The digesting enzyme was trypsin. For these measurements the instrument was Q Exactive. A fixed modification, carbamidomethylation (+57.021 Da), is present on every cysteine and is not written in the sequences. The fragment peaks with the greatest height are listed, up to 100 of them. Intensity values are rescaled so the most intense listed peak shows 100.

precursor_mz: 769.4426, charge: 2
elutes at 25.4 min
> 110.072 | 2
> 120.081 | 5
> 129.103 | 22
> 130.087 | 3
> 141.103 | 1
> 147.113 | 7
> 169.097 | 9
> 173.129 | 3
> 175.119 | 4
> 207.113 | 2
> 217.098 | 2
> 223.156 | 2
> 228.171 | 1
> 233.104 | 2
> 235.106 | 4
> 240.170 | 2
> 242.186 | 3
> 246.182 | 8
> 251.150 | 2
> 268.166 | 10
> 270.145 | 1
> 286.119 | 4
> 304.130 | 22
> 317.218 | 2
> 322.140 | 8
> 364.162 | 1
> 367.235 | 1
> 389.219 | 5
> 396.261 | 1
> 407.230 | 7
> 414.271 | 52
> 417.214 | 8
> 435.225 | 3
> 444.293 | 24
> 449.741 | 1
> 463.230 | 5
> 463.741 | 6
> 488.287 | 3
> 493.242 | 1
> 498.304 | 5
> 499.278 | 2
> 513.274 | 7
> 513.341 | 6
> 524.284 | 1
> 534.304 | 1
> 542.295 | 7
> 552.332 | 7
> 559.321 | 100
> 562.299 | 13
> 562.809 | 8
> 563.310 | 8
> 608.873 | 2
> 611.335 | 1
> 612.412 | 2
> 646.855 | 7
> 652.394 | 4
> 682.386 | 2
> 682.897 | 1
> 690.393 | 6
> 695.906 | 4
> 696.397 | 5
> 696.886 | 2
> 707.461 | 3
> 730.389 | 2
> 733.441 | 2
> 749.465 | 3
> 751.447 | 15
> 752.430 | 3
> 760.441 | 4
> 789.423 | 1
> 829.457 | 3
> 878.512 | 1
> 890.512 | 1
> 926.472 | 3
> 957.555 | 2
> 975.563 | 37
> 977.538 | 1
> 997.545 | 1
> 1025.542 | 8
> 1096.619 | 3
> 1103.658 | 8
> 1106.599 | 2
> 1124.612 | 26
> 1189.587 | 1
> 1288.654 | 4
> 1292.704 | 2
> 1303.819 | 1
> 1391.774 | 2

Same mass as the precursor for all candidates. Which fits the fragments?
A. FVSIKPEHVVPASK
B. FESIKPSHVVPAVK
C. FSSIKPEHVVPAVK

C fits best. Matched b and y ion counts: 4 for A, 21 for B and 30 for C.

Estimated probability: 0.99
Peak assignments:
mz,ion
110.072,immonium H
120.081,immonium F
129.103,y1-H2O
130.087,y1-NH3
141.103,int. PA-CO
147.113,y1
169.097,int. PA
207.113,a2
217.098,b2-H2O
228.171,y2-H2O
235.106,b2
242.186,int. IK
246.182,y2
268.166,int. VPA
304.130,b3-H2O
317.218,y3
322.140,b3
364.162,int. PEH
367.235,int. VVPA
396.261,y4-H2O
407.230,a4
414.271,y4
417.214,b4-H2O
435.225,b4
463.230,int. PEHV
463.741,b8(2+)
488.287,y9(2+)
513.274,b9(2+)
513.341,y5
552.332,y10(2+)
562.299,int. PEHVV
562.809,b10(2+)
563.310,b10(2+) isotope
608.873,y11(2+)
611.335,b11(2+)
612.412,y6
646.855,b12(2+)
652.394,y12(2+)
695.906,y13(2+)
696.397,b13(2+)
749.465,y7
760.441,precursor-H2O(2+)
789.423,b7
878.512,y8
926.472,b8
957.555,y9-H2O
975.563,y9
997.545,a9
1025.542,b9
1096.619,a10
1103.658,y10
1106.599,b10-H2O
1124.612,b10
1292.704,b12
1391.774,b13